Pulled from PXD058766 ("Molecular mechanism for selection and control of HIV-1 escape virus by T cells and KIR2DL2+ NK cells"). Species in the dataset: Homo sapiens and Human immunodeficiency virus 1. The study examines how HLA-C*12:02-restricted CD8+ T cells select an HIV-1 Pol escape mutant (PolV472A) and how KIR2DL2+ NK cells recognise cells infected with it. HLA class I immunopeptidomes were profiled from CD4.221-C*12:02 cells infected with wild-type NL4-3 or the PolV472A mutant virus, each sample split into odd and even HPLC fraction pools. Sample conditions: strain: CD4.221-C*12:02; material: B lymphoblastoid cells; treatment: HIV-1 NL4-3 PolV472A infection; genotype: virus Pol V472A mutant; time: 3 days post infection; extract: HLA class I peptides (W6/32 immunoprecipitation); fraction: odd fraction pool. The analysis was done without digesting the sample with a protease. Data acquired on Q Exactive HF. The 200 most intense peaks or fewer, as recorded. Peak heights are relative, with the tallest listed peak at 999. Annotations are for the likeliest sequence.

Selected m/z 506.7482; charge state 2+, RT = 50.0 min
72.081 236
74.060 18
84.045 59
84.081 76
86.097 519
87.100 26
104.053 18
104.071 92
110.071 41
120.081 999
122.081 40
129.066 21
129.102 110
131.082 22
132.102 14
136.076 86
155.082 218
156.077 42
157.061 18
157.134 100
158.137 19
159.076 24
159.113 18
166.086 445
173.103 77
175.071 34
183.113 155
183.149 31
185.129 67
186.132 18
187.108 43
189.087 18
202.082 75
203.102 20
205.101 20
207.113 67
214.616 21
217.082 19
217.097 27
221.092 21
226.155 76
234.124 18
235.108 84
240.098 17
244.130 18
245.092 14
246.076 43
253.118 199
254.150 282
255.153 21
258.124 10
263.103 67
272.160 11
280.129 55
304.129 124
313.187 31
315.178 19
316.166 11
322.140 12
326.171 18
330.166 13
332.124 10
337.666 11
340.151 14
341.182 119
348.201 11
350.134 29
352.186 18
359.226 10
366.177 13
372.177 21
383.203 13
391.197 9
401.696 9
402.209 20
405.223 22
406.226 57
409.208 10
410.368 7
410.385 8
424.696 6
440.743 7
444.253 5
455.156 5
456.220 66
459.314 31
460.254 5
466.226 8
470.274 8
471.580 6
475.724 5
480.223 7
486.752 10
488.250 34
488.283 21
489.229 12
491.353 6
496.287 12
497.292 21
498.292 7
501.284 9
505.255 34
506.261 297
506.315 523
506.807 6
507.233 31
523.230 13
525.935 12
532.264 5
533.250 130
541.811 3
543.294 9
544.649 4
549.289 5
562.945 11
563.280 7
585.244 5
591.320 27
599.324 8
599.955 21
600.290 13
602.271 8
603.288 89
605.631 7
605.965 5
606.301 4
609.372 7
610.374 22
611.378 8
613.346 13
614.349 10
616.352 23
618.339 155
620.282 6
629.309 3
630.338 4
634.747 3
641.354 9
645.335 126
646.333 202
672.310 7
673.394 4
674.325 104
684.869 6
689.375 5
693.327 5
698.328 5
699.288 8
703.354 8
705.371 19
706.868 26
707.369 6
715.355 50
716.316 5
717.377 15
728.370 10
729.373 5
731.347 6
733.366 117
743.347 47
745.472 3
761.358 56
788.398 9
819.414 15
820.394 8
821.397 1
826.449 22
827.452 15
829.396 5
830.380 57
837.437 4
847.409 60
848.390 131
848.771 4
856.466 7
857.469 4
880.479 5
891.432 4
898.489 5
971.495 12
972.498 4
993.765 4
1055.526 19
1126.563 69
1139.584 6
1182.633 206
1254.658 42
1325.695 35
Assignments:
- 86.097: Imm-L/I
- 87.100: Imm-L/I iso1
- 104.053: Imm-M
- 120.081: Imm-F
- 131.082: a2
- 159.076: b2
- 166.086: y1
- 258.124: b5-18(2+)
- 263.103: y2-17
- 280.129: y2
- 315.178: b3
- 350.134: y3-17
- 402.209: b4
- 505.255: a5
- 533.250: b5
- 618.339: a6
- 629.309: b6-17
- 646.333: b6
- 705.371: a7
- 715.355: b7-18
- 733.366: b7
- 819.414: a8
- 829.396: b8-18
- 830.380: b8-17
- 847.409: b8
Best match: SARSMLSNF (confidence 99%)
PTMs: none
Formula: C42H69N13O14S
Error: +1.1 ppm
Backbone bonds with an ion: 7 of 8
Source protein: Transcriptional repressor p66-beta (GATAD2B, Q8WXI9)
Observed mass: 1011.482 Da
Order not fixed by the main ion series: S1-A2